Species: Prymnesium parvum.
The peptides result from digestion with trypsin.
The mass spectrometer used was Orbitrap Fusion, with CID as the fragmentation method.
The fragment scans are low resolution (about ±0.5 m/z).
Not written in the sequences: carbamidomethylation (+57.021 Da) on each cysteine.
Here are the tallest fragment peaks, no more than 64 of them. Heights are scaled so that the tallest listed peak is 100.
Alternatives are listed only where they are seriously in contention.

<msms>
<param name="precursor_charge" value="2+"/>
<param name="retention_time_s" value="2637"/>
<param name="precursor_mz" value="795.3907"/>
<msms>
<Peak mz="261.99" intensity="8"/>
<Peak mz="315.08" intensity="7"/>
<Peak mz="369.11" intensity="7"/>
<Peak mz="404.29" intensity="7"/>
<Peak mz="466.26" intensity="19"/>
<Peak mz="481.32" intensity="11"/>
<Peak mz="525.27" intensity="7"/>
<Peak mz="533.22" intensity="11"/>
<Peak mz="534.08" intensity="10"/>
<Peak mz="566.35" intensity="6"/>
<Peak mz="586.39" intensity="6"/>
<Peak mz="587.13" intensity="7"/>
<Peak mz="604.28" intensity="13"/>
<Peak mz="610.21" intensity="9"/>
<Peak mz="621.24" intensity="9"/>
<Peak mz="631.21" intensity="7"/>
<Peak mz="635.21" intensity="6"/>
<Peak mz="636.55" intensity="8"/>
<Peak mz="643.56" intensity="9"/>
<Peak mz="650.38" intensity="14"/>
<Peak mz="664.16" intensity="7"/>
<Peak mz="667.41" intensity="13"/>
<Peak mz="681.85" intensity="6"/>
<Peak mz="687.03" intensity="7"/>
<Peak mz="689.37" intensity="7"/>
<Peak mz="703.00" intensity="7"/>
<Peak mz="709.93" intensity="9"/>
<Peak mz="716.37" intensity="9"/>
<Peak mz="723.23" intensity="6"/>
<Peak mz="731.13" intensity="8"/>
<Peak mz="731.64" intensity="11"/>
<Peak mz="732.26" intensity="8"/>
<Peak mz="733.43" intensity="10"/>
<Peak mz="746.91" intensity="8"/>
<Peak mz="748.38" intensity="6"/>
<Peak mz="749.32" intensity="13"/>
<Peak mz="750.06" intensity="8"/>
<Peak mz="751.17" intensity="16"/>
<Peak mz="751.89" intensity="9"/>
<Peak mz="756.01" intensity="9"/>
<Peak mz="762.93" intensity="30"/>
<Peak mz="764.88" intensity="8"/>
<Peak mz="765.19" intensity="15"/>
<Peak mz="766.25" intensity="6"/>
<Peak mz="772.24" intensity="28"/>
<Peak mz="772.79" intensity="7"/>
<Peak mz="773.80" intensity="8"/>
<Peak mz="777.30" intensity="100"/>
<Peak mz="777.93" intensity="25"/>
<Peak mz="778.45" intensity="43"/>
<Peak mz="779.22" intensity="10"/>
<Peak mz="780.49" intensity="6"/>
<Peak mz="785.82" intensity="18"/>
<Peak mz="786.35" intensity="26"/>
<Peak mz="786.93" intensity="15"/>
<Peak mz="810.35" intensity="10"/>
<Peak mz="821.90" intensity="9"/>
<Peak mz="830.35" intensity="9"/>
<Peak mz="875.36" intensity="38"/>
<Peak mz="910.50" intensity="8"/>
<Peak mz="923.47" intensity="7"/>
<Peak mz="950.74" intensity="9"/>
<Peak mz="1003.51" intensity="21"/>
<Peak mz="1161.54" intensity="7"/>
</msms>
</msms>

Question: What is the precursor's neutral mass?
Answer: Neutral mass = 2 × (m/z − 1.00728) = 1588.767 Da.

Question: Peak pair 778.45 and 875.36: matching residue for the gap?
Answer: The distance between the peaks is 96.91, which fits the residue mass of proline (P), 97.05.

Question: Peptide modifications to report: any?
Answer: No modifications to list.

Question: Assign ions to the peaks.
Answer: 369.11 -> y3+ +PPR, 466.26 -> y4+ +P, 650.38 -> y6+ +PS, 778.45 -> y7+ +Q, 875.36 -> y8+ +P, 1003.51 -> y10+ +GA, 1161.54 -> y12+ +AS, 315.08 -> b2+ +WQ, 587.13 -> b5+ +NAS, 923.47 -> b9-NH3+, 786.35 -> precursor-H2O++

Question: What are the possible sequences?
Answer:
1) WQNASGAPQPSPPPR 0.99

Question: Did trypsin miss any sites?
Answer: Count: 0.

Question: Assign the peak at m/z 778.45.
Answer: Identity of m/z 778.45: y7+ - the last 7 residues (QPSPPPR), charge 1+.

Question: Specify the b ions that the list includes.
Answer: b2 and b5.